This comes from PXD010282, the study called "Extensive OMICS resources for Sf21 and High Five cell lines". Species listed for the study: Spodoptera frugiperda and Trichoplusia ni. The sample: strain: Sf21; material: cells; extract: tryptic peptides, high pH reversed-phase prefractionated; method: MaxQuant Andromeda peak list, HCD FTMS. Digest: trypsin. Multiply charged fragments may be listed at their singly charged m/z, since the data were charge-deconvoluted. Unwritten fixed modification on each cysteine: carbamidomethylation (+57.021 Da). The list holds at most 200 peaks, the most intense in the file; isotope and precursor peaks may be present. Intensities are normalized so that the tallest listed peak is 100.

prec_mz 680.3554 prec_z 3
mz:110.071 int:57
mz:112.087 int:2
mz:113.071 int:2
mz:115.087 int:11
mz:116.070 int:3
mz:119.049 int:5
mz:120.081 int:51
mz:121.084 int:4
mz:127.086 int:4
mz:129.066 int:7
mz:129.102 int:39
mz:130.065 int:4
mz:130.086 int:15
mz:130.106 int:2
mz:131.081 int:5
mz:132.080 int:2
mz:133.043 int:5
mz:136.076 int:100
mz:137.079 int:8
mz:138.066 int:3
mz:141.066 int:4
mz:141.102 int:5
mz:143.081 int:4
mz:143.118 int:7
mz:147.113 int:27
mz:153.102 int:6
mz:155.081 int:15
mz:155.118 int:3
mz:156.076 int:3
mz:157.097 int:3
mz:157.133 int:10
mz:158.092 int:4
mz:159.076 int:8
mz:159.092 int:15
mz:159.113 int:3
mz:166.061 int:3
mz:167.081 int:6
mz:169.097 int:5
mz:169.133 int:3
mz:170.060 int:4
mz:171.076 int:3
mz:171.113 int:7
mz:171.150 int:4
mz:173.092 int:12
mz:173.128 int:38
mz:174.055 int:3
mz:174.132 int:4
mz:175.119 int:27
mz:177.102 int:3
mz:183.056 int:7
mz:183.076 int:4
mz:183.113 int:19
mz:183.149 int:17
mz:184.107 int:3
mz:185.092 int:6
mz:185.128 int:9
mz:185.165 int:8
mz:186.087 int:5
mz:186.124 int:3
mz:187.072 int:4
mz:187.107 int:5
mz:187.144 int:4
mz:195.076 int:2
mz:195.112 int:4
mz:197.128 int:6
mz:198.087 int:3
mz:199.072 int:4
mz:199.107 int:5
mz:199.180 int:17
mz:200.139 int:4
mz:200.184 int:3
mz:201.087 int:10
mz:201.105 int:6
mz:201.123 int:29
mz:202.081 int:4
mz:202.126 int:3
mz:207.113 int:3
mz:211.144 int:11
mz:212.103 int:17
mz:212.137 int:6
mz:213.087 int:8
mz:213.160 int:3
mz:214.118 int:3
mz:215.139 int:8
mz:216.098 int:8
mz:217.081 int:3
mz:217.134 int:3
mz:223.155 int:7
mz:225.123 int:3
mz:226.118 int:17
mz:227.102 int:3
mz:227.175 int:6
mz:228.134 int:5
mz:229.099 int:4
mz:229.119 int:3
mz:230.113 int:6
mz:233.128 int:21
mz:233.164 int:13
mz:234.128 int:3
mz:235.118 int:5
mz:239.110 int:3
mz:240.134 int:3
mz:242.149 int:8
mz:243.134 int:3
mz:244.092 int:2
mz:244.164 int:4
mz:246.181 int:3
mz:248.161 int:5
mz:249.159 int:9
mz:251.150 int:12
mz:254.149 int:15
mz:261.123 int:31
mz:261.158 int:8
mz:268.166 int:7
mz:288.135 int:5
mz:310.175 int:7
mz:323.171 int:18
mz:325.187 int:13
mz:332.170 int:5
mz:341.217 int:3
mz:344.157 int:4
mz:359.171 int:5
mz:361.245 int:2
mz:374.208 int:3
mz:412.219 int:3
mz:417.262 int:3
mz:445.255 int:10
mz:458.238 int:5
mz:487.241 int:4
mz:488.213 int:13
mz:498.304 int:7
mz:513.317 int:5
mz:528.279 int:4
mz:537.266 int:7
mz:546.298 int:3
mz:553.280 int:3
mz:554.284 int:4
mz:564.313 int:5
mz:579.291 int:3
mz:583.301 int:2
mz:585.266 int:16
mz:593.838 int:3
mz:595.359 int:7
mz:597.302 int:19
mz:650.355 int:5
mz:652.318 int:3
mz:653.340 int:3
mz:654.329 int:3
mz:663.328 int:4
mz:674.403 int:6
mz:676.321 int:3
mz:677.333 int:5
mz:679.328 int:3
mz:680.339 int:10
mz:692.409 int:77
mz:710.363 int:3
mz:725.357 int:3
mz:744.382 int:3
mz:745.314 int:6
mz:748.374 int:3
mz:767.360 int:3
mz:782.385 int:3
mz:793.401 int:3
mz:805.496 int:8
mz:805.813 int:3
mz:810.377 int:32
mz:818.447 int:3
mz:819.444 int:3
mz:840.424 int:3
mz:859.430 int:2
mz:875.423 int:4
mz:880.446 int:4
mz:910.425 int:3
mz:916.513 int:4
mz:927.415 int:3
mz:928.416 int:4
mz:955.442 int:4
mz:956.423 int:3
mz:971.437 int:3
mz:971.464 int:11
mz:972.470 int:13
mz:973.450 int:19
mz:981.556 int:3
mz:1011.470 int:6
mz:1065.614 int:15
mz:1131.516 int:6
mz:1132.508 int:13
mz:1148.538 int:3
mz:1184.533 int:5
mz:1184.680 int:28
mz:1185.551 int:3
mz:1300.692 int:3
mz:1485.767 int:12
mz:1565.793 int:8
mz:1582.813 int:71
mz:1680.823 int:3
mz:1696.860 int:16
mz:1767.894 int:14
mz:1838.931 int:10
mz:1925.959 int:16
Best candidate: ISAANPGEDWMVVRPLQR
How sure: almost certain, 99%
Alternatives: none found
Formula: C89H143N27O26S
Explained intensity: 22%
Cleavages seen: 10 of 17
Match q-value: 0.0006
Measured neutral mass: 2038.044 Da
Peak labels:
m/z 112.087: immonium R-NH3
m/z 158.092: y1-NH3
m/z 159.092: immonium W
m/z 173.128: a2
m/z 174.132: a2 M+1
m/z 175.119: y1
m/z 183.113: b2-H2O
m/z 201.123: b2
m/z 202.126: b2 M+1
m/z 230.113: internal-SAA
m/z 244.164: a3
m/z 254.149: b3-H2O
m/z 325.187: b4-H2O
m/z 344.157: internal-SAAN
m/z 513.317: y4
m/z 537.266: b6-NH3
m/z 650.355: y10++
m/z 840.424: y14-NH3++
m/z 981.556: y8-NH3
m/z 1184.680: y9
m/z 1485.767: y12
m/z 1565.793: y13-NH3
m/z 1582.813: y13
m/z 1696.860: y14
m/z 1767.894: y15
m/z 1838.931: y16
m/z 1925.959: y17
Probable co-eluting peptide: PNFEPPQYPYIPPHITK/3 at m/z 680.02, with y1 147.113, b2 212.103, y2 248.161, b3 359.171, y3 361.245, b4 488.213, y4 498.304, b5 585.266, y5 595.359, y6 692.409, y7 805.496, b7 810.377, y9 1065.614